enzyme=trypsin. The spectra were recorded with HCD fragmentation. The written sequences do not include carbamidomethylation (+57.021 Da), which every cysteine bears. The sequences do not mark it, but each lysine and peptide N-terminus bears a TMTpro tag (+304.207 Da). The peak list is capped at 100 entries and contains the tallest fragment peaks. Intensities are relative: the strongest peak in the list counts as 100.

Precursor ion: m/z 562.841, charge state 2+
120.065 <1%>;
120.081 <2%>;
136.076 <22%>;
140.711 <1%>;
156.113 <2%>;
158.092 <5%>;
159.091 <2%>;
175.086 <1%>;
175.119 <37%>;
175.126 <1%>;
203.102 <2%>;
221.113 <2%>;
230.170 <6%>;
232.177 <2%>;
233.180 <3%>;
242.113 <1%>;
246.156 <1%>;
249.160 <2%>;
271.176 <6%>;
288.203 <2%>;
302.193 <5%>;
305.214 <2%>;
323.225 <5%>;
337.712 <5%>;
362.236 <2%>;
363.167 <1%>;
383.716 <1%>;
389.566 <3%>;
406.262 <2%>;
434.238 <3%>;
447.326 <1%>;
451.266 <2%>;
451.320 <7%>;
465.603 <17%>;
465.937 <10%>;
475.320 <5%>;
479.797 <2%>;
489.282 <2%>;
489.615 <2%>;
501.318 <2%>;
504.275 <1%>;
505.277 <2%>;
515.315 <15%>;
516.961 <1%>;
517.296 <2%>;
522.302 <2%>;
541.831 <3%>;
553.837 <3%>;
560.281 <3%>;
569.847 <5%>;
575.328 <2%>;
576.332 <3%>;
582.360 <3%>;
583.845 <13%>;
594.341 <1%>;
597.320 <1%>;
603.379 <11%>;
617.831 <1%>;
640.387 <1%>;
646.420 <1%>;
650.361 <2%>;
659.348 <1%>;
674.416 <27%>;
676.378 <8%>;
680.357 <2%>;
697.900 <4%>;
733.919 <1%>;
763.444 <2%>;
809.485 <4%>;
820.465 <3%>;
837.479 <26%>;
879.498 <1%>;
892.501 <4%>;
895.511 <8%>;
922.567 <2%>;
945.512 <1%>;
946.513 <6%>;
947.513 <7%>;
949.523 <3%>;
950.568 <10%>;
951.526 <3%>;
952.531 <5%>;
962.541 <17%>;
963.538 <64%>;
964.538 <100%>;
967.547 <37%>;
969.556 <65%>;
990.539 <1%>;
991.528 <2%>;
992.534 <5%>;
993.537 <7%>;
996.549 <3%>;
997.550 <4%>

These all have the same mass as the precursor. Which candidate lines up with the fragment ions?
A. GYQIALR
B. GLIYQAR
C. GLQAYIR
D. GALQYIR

Choose C, GLQAYIR. The number of matched b and y ions is 6 for A, 7 for B, 12 for C and 8 for D.

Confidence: near certain
Peaks accounted for: 136.076 [imm(Y)], 158.092 [y1-NH3], 175.119 [y1], 271.176 [y2-NH3], 288.203 [y2], 305.214 [tag ion], 362.236 [b1], 363.167 [int(QAY)], 434.238 [y3-NH3], 447.326 [a2], 451.266 [y3], 475.320 [b2], 505.277 [y4-NH3], 522.302 [y4], 553.837 [precursor-H2O^2], 603.379 [b3], 646.420 [a4], 650.361 [y5], 674.416 [b4], 763.444 [y6], 809.485 [a5], 837.479 [b5], 922.567 [a6], 950.568 [b6]